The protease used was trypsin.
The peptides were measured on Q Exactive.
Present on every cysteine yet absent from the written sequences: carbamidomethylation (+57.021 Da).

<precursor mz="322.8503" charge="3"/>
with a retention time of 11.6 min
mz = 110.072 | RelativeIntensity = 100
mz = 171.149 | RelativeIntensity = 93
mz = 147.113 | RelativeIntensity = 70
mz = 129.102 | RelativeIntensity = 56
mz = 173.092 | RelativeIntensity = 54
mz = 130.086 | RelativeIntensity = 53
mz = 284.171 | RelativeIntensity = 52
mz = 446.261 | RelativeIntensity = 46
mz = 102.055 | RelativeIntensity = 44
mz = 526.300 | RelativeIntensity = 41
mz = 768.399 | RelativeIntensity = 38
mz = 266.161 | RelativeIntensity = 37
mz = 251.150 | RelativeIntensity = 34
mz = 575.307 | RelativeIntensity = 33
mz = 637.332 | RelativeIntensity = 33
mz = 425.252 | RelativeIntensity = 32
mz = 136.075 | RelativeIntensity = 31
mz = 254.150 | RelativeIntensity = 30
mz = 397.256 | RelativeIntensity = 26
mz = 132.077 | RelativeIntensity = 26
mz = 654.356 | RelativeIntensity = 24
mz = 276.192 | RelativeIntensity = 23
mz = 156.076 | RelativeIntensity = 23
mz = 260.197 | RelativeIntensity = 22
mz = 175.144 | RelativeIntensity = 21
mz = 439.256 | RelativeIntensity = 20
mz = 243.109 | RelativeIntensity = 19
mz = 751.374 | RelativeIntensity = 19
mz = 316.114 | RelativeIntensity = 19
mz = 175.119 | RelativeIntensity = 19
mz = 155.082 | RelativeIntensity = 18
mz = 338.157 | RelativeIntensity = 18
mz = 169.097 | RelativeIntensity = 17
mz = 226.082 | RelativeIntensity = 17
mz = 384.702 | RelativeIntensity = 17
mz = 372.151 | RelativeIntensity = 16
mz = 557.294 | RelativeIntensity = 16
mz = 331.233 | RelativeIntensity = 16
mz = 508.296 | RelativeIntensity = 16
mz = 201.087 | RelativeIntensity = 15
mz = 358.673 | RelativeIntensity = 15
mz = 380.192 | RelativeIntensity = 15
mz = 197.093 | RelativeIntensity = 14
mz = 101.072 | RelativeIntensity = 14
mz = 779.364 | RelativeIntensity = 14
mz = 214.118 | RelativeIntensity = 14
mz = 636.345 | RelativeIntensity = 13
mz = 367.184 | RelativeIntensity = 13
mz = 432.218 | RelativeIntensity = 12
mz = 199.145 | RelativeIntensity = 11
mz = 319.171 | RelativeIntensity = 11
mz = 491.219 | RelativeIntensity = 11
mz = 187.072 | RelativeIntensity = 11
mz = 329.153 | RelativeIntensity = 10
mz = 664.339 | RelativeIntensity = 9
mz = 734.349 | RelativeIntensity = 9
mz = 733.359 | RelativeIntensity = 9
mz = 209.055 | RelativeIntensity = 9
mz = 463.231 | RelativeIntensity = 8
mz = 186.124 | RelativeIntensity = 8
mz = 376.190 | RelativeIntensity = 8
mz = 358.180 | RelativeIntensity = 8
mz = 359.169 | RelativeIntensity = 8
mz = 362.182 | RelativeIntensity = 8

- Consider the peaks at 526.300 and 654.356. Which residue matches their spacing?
  Delta = 128.056; match: glutamine (Q) (residue mass 128.059).

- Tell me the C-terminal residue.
  K, lysine.

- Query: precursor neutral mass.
  The value is 965.529 Da, the product of (m/z − 1.00728) and 3.

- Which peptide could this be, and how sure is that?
  * VVNQELHK (0.99)

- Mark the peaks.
  101.072 imm Q
102.055 imm E
110.072 imm H
129.102 y1-H2O
130.086 y1-NH3
147.113 y1
171.149 a2
199.145 b2
266.161 y2-H2O
284.171 y2
319.171 y5-NH3++
362.182 int(ELH-H2O)
372.151 int(NQE)
376.190 y6-NH3++
380.192 int(ELH)
384.702 y6++
397.256 y3
526.300 y4
636.345 y5-H2O
637.332 y5-NH3
654.356 y5
751.374 y6-NH3
768.399 y6

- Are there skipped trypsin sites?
  None present.

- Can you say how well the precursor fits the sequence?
  Theory gives m/z 322.8504; the error is then -0.4 ppm.

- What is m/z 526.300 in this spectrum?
  That peak, m/z 526.300, is y4: the last 4 residues (ELHK), charge 1+.

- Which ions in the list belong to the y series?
  y1, y2, y3, y4, y5 and y6.